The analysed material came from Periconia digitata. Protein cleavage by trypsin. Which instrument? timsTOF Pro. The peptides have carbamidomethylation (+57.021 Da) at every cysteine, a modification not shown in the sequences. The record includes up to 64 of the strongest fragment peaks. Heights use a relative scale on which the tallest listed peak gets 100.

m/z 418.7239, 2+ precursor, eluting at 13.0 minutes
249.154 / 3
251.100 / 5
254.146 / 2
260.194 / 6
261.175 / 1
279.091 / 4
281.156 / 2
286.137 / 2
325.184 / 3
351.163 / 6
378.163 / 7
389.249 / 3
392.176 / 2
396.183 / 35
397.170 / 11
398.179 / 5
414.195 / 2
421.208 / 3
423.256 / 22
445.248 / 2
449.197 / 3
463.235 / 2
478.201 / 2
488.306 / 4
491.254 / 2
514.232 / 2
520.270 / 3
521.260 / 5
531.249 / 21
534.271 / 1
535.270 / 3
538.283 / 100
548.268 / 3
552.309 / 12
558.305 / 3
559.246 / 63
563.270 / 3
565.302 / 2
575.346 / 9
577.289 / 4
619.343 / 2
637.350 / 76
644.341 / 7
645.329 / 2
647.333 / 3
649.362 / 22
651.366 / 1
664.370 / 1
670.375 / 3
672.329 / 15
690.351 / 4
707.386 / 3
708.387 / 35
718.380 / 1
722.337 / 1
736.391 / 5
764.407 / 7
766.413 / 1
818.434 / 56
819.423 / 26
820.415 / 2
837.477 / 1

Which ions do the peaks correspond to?
260.194,y2
281.156,b3-H2O
286.137,int(AVD)
378.163,int(VDY)
392.176,int(DYI)
396.183,b4-H2O
397.170,b4-NH3
414.195,b4
423.256,y3
449.197,int(AVDY)
520.270,y4-H2O
521.260,y4-NH3
538.283,y4
559.246,b5-H2O
619.343,y5-H2O
637.350,y5
672.329,b6-H2O
708.387,y6

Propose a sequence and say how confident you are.
QAVDYIK
How sure: 0.99

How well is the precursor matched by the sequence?
Referenced to the computed m/z of 418.7293, the error is -12.8 ppm.

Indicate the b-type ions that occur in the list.
b4.